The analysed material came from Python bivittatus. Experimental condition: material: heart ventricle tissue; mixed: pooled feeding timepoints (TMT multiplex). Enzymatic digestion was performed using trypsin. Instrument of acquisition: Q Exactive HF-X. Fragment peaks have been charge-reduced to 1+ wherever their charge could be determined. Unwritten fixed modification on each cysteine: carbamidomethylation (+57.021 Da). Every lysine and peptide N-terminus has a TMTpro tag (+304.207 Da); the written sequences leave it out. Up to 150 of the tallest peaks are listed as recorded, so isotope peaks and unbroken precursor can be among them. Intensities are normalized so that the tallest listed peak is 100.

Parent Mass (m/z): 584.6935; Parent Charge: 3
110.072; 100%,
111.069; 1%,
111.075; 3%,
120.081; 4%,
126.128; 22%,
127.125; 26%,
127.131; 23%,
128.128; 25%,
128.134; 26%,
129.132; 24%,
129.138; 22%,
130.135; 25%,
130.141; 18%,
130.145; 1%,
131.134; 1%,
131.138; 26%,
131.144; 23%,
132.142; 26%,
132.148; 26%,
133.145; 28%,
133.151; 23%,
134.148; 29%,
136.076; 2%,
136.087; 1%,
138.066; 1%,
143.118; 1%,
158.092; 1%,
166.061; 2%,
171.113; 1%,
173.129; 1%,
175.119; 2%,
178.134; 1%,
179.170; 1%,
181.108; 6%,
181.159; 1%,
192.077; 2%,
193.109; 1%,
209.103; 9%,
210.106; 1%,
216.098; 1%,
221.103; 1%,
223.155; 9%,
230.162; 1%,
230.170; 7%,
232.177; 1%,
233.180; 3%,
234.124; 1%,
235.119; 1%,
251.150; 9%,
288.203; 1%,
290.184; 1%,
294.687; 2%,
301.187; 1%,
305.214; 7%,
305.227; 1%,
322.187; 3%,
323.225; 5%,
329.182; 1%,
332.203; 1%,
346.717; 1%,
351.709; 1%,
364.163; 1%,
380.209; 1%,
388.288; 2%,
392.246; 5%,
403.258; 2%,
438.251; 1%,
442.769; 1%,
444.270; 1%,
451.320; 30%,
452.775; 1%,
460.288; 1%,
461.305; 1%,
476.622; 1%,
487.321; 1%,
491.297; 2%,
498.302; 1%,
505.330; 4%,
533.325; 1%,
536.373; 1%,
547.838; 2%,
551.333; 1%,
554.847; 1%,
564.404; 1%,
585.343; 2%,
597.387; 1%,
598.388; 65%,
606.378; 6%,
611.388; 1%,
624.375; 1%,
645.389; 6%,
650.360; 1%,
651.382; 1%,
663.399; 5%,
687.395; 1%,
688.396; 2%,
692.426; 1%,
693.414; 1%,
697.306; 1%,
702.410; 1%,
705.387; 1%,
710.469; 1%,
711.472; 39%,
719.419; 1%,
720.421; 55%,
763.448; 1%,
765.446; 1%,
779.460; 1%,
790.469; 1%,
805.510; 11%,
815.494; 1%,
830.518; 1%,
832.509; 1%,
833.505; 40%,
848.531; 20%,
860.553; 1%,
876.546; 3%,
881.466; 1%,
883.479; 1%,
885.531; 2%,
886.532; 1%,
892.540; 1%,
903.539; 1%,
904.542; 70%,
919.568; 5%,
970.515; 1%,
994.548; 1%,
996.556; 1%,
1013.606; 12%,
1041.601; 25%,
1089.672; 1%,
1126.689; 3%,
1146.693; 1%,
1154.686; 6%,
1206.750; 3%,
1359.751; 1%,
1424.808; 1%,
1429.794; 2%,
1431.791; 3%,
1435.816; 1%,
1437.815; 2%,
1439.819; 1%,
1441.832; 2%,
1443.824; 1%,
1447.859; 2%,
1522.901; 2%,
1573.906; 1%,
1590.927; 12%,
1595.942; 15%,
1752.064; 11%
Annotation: 451.320 is y1 +K; 598.388 is y2 +F; 711.472 is y3 +L; 848.531 is y4 +H; 919.568 is y5 +A; 460.288 is y5^2; 1089.672 is y7 +GI; 1146.693 is y8 +G; 624.375 is y9^2 +T; 392.246 is b1 +S; 505.330 is b2 +L; 606.378 is b3 +T; 663.399 is b4 +G; 720.421 is b5 +G; 833.505 is b6 +I; 904.542 is b7 +A; 1041.601 is b8 +H; 1154.686 is b9 +L; 651.382 is b10^2 +F; 830.518 is y4-H2O; 487.321 is b2-H2O; 645.389 is b4-H2O; 702.410 is b5-H2O; 815.494 is b6-H2O; 692.426 is a5; 805.510 is a6; 876.546 is a7; 1013.606 is a8; 1126.689 is a9; 1752.064 is precursor; 143.118 is int GI-CO; 171.113 is int GI; 181.108 is int AH-CO; 209.103 is int AH; 216.098 is int TGG; 223.155 is int HL-CO; 251.150 is int HL; 322.187 is int IAH; 329.182 is int LTGG; 110.072 is H immonium; 120.081 is F immonium; 305.214 is whole tag; 126.128 is reporter; 127.125 is reporter; 127.131 is reporter; 128.128 is reporter; 128.134 is reporter; 129.132 is reporter; 129.138 is reporter; 130.135 is reporter; 130.141 is reporter; 130.145 is reporter; 131.134 is reporter; 131.138 is reporter; 131.144 is reporter; 132.142 is reporter; 132.148 is reporter; 133.145 is reporter; 133.151 is reporter; 134.148 is reporter; 111.075 is H immonium M+1; 210.106 is int AH M+1
Proposed peptide: SLTGGIAHLFK [0.99]
Molecular formula: C69[13C]14H136N16[15N]4O20
Backbone bonds with an ion: 10 of 10
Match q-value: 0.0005
Protein match: Dihydrolipoyl dehydrogenase (DLD, A0A9F5JBR0)
Location: 126-136
Taxon: Python bivittatus
Observed mass: 1751.059 Da